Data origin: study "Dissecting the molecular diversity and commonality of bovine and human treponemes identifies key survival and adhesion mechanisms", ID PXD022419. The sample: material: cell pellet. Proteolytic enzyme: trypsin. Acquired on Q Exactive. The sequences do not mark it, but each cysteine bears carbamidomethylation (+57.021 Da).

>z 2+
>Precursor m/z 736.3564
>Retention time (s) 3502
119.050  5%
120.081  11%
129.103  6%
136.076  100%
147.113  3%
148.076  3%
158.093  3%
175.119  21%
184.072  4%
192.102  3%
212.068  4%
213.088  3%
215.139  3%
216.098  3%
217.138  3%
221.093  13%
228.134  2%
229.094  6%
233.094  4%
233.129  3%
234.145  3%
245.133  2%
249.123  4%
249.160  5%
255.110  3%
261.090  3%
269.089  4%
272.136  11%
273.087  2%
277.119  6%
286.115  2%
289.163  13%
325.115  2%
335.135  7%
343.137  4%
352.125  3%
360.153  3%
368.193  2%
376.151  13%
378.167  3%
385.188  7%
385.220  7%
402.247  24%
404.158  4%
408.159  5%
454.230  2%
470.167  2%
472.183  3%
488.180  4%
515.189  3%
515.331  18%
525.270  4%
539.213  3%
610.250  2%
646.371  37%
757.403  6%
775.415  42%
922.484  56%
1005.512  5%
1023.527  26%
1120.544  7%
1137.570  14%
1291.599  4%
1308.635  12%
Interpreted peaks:
- 175.12: y1
- 289.16: y2
- 402.25: y3
- 515.33: y4
- 646.37: y5
- 775.42: y6
- 922.48: y7
- 1023.53: y8
- 1137.57: y9
- 1308.64: y11
- 221.09: b2
- 335.14: b3
- 158.09: y1-NH3
- 272.14: y2-NH3
- 385.22: y3-NH3
- 757.40: y6-H2O
- 1005.51: y8-H2O
- 1120.54: y9-NH3
- 216.10: int(NT)
- 217.14: int(MI-CO)
- 228.13: int(LN)
- 229.09: int(NN)
- 245.13: int(MI)
- 249.12: int(TF)
- 261.09: int(EM)
- 277.12: int(FE)
- 286.12: int(GNN)
- 360.15: int(TFE-H2O)
- 378.17: int(TFE)
- 408.16: int(FEM)
- 120.08: Imm-F
- 136.08: Imm-Y
Candidates, best first:
1. YGNNTFEMILNR (0.99)
Monoisotopic mass: 1470.6925 Da; Precursor error: +3.9 ppm; Intensity explained: 79%; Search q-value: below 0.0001; Neutral mass: 1470.698 Da; Residues whose order the peaks leave open: none